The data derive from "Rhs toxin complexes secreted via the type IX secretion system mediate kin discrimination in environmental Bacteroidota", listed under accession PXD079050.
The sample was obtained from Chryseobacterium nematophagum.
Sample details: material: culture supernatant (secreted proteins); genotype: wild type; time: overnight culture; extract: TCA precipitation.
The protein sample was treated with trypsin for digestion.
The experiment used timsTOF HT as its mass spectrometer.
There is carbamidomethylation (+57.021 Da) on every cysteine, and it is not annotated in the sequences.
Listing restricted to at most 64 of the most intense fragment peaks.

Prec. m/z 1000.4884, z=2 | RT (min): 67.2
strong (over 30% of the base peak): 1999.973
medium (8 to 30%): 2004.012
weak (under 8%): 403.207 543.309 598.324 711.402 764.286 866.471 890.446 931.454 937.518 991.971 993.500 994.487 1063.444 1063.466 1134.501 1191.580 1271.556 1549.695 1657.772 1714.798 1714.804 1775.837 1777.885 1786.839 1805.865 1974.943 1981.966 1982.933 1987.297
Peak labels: 403.207 y4; 764.286 y7; 1063.466 y9; 1134.501 y10; 1271.556 y11; 1657.772 y15; 1714.798 y16; 866.471 b9; 937.518 b10; 598.324 b7-18; 711.402 b8-18; 991.971 p-17^2; 1999.973 p
First choice: TIAGTATLHAWIDMDGNGR
Estimated confidence: 90%
Next best: n/a
PTMs: none
Molecular formula: C85H134N26O28S
Precursor error: +2.0 ppm
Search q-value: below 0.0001
Precursor neutral mass: 1998.962 Da